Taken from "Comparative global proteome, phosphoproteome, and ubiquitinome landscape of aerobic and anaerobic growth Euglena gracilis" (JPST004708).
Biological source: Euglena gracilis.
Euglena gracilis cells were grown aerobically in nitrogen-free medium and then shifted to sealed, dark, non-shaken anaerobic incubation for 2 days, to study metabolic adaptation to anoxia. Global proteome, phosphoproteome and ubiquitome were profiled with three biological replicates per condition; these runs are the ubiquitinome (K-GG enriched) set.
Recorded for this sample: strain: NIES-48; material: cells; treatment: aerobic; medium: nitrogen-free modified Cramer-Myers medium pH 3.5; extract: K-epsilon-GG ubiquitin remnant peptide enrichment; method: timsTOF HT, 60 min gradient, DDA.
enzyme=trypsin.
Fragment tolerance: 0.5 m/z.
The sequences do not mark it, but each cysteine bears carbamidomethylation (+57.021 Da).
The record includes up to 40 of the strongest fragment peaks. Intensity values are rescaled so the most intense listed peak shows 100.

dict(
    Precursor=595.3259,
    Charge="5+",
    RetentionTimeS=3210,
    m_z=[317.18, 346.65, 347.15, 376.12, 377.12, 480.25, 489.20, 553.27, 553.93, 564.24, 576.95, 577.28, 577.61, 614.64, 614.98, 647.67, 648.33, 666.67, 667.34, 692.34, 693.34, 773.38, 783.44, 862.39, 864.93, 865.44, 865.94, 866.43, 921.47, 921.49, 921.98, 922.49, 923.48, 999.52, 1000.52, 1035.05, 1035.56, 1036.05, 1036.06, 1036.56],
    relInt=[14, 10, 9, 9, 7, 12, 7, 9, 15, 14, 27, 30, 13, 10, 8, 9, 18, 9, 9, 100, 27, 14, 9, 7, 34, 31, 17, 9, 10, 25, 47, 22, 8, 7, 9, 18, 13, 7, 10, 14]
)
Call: MRIAEVYHGRLAM(ox)LAIVGALVPDYLGK
Confidence: about even
Next best: M(ox)RIAEVYHGRLAMLAIVGALVPDYLGK (about even)
Precursor neutral mass: 2971.593 Da
Fragment assignments for the first candidate: 317.18 y3, 346.65 y6^2, 480.25 y4, 577.28 b15^3 or y5-H2O, 614.98 b16^3, 692.34 y6, 693.34 y6+i, 773.38 y7-H2O or b13^2, 864.93 b15^2, 921.98 b16^2, 999.52 b18^2, 1000.52 b8, 1035.05 b19^2